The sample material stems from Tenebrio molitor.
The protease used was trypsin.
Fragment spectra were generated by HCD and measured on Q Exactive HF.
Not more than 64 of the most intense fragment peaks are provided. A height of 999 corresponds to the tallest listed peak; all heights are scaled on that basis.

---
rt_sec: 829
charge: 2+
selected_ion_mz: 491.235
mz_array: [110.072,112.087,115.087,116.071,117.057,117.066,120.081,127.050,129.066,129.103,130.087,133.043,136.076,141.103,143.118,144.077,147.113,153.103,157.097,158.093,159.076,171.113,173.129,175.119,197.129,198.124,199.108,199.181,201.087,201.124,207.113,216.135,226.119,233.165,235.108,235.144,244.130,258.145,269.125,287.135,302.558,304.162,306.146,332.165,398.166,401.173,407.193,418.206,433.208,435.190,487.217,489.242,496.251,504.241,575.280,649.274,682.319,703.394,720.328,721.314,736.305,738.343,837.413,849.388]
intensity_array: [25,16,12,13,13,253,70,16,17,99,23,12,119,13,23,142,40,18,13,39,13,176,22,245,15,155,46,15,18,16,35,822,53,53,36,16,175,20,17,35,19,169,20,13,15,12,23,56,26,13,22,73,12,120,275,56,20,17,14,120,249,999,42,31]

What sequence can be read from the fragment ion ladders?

The 2+ precursor ion, m/z 491.235, has neutral mass 980.455 Da.

From a start of water plus a proton (19.018), the y ions read from the C-terminal end:
y1 175.119: +156.101 = R
y2 304.162: +129.043 = E
y3 433.208: +129.046 = E
y4 504.241: +71.033 = A
y5 575.280: +71.039 = A
y6 738.343: +163.063 = Y
y7 837.413: +99.070 = V
From the last y ion to the intact peptide (MH+): 144.05 = S with the terminal +57.02

b series read N-terminus first; origin at a proton (1.007):
b2 244.130: +243.123 = possibly D + K, or R + S
b3 407.193: +163.063 = Y

(cam)-SVYAAEER, calculated mass 980.456 Da, is the peptide that was matched.

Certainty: 85%
Assignments:
immonium R-17	112.09
a1	117.07
immonium Y	136.08
y1-17	158.09
y1	175.12
AE internal	201.09
YA-28 internal	207.11
a2	216.14
b2-18	226.12
YA internal	235.11
b2	244.13
y2-17	287.14
y2	304.16
YAA internal	306.15
b3	407.19
y3	433.21
YAAE internal	435.19
y4-17	487.22
y4	504.24
y5	575.28
y6-18	720.33
y6-17	721.31
y6	738.34
y7	837.41